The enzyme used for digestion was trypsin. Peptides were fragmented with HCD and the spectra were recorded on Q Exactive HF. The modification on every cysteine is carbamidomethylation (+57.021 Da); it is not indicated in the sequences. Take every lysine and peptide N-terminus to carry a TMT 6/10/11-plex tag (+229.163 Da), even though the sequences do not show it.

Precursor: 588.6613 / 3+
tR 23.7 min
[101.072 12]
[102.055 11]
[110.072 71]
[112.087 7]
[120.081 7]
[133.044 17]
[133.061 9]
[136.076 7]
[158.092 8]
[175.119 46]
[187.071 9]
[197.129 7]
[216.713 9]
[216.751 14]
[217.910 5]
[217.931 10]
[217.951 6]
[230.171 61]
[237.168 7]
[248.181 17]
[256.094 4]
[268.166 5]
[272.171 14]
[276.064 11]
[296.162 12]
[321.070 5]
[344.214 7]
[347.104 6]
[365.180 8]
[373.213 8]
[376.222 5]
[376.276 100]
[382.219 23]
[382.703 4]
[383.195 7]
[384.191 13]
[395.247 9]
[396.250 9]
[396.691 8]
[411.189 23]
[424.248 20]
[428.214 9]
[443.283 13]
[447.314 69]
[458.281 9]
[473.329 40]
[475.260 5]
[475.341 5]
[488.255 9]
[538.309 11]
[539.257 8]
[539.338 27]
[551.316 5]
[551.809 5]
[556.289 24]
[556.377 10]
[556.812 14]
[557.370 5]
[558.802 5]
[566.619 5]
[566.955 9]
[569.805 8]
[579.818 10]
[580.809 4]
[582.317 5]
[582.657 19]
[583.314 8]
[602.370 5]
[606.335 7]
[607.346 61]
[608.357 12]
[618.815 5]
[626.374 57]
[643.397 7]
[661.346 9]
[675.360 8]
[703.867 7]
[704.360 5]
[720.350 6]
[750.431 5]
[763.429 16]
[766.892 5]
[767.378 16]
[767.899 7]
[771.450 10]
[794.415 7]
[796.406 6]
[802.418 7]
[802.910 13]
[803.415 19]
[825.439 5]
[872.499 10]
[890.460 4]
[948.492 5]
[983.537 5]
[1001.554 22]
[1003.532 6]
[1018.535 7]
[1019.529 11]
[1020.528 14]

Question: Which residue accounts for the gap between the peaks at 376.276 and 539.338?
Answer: They sit 163.062 apart, and that matches tyrosine (Y) (residue mass 163.063).

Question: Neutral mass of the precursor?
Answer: From (m/z − 1.00728) × 3 we get 1762.962 Da.

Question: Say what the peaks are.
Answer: 376.276 y1+ +K, 539.338 y2+ +Y, 626.374 y3+ +S, 763.429 y4+ +H, 382.219 y4++, 661.346 y9++, 344.214 b1+ +N, 443.283 b2+ +V, 643.397 b4+ +IS, 771.450 b5+ +Q, 872.499 b6+ +T, 1001.554 b7+ +E, 569.805 b8++ +H, 608.357 y3-H2O+, 373.213 y4-H2O++, 488.255 y6-H2O++, 983.537 b7-H2O+, 582.657 precursor-H2O+++, 101.072 Imm-Q, 102.055 Imm-E, 110.072 Imm-H, 136.076 Imm-Y, 230.171 whole tag

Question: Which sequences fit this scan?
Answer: NVISQTEHSYK (99%)

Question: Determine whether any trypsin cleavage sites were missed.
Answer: None were missed.